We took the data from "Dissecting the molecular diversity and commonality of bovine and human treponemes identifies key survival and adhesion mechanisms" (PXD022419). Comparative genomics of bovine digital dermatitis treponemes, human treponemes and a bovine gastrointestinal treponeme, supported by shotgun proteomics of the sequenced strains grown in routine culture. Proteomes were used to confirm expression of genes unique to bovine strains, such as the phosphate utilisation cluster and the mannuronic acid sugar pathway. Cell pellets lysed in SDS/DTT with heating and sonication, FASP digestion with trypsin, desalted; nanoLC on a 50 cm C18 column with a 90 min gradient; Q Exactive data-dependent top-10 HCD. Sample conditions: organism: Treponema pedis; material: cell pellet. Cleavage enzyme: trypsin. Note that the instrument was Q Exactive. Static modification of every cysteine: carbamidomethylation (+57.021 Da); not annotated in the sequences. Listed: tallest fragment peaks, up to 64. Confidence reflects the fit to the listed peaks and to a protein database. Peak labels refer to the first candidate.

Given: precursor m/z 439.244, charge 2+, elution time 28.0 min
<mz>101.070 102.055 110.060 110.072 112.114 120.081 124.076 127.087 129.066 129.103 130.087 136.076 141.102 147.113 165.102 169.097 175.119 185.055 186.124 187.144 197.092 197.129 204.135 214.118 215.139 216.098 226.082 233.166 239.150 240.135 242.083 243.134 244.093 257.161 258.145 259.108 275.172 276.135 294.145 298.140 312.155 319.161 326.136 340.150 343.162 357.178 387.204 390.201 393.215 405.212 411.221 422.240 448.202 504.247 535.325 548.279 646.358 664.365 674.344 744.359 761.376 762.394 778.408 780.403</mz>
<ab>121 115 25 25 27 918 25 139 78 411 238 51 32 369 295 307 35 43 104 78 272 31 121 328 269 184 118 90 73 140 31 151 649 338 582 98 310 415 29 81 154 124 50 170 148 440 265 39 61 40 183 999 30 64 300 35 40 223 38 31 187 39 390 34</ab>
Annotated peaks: 147.113 [y1], 275.172 [y2], 422.240 [y3], 535.325 [y4], 664.365 [y5], 778.408 [y6], 214.118 [b2], 343.162 [b3], 129.103 [y1-H2O], 130.087 [y1-NH3], 257.161 [y2-H2O], 258.145 [y2-NH3], 405.212 [y3-NH3], 646.358 [y5-H2O], 761.376 [y6-NH3], 197.092 [b2-NH3], 326.136 [b3-NH3], 186.124 [a2], 215.139 [internal EI-CO], 216.098 [internal NE-CO], 226.082 [internal NE-H2O], 243.134 [internal EI], 244.093 [internal NE], 276.135 [internal FQ], 357.178 [internal NEI], 390.201 [internal EIF], 504.247 [internal NEIF], 101.070 [immonium Q], 102.055 [immonium E], 120.081 [immonium F]
Call: VNEIFQK (near certain)
Mods: none; Molecular formula: C40H64N10O12; Calculated mass: 876.4705 Da; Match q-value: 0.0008; Measured neutral mass: 876.473 Da; Residues the ladder does not order: none